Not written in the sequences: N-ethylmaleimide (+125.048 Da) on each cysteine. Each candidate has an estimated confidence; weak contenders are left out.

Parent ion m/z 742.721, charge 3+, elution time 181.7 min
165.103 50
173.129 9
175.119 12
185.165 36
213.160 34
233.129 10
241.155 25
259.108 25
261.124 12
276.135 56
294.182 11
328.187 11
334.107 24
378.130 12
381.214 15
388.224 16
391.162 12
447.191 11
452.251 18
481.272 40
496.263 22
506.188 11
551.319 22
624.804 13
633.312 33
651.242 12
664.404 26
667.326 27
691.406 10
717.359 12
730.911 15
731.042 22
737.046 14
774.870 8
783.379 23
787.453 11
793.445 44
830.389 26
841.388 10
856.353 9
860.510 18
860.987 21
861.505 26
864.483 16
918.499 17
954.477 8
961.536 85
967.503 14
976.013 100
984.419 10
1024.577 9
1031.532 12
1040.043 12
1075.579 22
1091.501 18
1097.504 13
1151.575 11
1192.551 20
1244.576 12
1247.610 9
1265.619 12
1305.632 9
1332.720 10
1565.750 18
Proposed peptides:
1) FQDDFLKEKNPAEIVASFK	0.99
Modifications: none | Intensity explained: 61% | Protein: Lysine-specific demethylase 5 (Kdm5, Q9VMJ7) | Residues: 1250-1268 | Species: Drosophila melanogaster | Precursor neutral mass: 2225.141 Da
Labelled peaks:
165.103 50 ?
173.129 9 ?
175.119 12 ?
185.165 36 int. IV-CO
213.160 34 int. IV
233.129 10 ?
241.155 25 ?
259.108 25 b2-NH3
261.124 12 ?
276.135 56 b2
294.182 11 y2
328.187 11 ?
334.107 24 ?
378.130 12 int. DDF
381.214 15 y3
388.224 16 y7-H2O++
391.162 12 b3
447.191 11 ?
452.251 18 y4
481.272 40 y9++
496.263 22 ?
506.188 11 b4
551.319 22 y5
624.804 13 b10-NH3++
633.312 33 b10++
651.242 12 ?
664.404 26 y6
667.326 27 ?
691.406 10 ?
717.359 12 b12++
730.911 15 y13++
731.042 22 ?
737.046 14 parent-NH3+++
774.870 8 ?
783.379 23 ?
787.453 11 y14++
793.445 44 y7
830.389 26 ?
841.388 10 ?
856.353 9 ?
860.510 18 ?
860.987 21 y15++
861.505 26 ?
864.483 16 y8
918.499 17 y16++
954.477 8 ?
961.536 85 y9
967.503 14 y17-NH3++
976.013 100 y17++
984.419 10 ?
1024.577 9 ?
1031.532 12 ?
1040.043 12 y18++
1075.579 22 y10
1091.501 18 ?
1097.504 13 ?
1151.575 11 b9
1192.551 20 ?
1244.576 12 ?
1247.610 9 b10-H2O
1265.619 12 b10
1305.632 9 ?
1332.720 10 y12
1565.750 18 ?

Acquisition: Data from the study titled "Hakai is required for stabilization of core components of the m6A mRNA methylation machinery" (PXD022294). The sample originates from Drosophila melanogaster. Sample conditions: strain: S2R+; material: cells; genotype: control knockdown (lacZ dsRNA). The proteins underwent trypsin digestion. MS/MS on Q Exactive Plus, fragmentation by HCD.